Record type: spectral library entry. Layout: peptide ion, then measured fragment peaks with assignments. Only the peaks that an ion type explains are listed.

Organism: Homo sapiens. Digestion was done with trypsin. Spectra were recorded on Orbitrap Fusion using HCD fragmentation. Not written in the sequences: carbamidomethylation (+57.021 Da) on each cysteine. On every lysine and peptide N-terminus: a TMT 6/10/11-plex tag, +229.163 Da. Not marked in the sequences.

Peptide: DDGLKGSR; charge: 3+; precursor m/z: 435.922
112.087 89 Imm-R-NH3
158.092 197 y1-NH3
175.119 976 y1
230.170 999 cleaved tag
345.197 134 b1
423.772 271 y6 2+
429.920 106 prec-H2O 3+
460.222 91 b2
481.284 306 y7 2+
494.297 130 b5 2+
517.247 85 b3
522.809 83 b6 2+
566.327 212 b7 2+
ID confidence: very strong

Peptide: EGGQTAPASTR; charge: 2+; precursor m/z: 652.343
158.092 53 y1-NH3
175.119 476 y1
230.170 483 cleaved tag
256.129 76 int. PAS
259.139 121 y2-NH3
276.167 57 y2
331.218 145 a1
346.172 106 y3-NH3
359.212 456 b1
416.233 95 b2
473.256 79 b3
514.260 258 y5-NH3
531.287 264 y5
573.317 74 a4
601.314 199 b4
643.340 439 prec-H2O 2+
684.355 69 b5-H2O
702.362 450 b5
745.403 171 a6
755.388 115 b6-H2O
773.399 999 b6
831.431 61 y8
888.455 113 y9
913.499 69 a8
941.488 265 b8
945.474 692 y10
1028.518 170 b9
1111.555 80 b10-H2O
1129.559 196 b10
ID confidence: very strong

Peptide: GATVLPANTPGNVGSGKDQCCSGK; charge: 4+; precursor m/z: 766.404
169.097 42 int. PA
216.098 74 int. NT
230.170 114 cleaved tag
269.124 103 int. PGN
283.140 146 int. PAN
376.276 62 y1
384.187 63 int. PANT
459.277 94 b3
520.329 56 y3
530.351 47 a4
558.345 465 b4
643.434 53 a5
670.337 180 y15 3+
671.429 999 b5
680.362 63 y4
749.385 67 y9 2+
792.894 73 y10 2+
793.396 79 y10 2+ M+1
821.409 597 y11 2+
839.519 195 b7
840.386 57 y5
870.945 100 y12 2+
927.964 80 y13 2+
947.963 36 y14-NH3 2+
953.561 156 b8
956.474 151 y14 2+
968.447 68 y6
995.996 43 y15-H2O 2+
996.488 66 y15-NH3 2+
1005.001 726 y15 2+
1054.609 143 b9
1083.475 45 y7
ID confidence: very strong